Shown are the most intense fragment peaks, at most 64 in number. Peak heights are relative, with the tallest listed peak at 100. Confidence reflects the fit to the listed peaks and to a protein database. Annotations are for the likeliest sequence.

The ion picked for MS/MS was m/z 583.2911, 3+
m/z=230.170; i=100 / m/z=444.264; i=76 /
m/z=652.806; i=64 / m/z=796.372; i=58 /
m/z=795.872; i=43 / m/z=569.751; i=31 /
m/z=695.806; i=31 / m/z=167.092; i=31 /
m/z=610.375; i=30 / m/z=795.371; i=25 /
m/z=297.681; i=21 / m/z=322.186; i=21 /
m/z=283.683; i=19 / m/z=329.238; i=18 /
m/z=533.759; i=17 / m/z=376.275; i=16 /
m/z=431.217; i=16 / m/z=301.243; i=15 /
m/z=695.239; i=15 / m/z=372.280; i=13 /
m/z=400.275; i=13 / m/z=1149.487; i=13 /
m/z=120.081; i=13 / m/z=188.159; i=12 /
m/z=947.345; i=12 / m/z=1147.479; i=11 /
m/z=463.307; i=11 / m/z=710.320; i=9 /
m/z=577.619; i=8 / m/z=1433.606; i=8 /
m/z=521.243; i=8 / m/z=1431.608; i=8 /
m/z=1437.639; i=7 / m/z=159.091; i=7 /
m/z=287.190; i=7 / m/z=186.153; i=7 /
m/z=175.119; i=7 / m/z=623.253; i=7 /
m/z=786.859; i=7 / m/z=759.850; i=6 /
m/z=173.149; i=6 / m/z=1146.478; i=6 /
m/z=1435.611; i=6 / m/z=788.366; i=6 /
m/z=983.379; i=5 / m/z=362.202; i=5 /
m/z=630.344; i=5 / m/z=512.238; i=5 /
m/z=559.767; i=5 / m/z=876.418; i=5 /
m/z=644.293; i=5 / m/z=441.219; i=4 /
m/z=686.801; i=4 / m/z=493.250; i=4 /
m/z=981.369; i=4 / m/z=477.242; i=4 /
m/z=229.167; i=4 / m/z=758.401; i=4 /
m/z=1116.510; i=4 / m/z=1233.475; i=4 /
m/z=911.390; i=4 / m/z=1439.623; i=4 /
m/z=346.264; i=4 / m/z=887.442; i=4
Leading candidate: unidentified

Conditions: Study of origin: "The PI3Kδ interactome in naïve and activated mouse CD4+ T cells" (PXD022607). Source species: Mus musculus. Experimental condition: material: CD4+ T cell blasts; extract: streptavidin affinity purification; mixed: p110δ-AviTag vs control pull-down, unstimulated vs TCR-stimulated. Enzyme: trypsin. Spectra from Q Exactive Plus, fragmentation method HCD.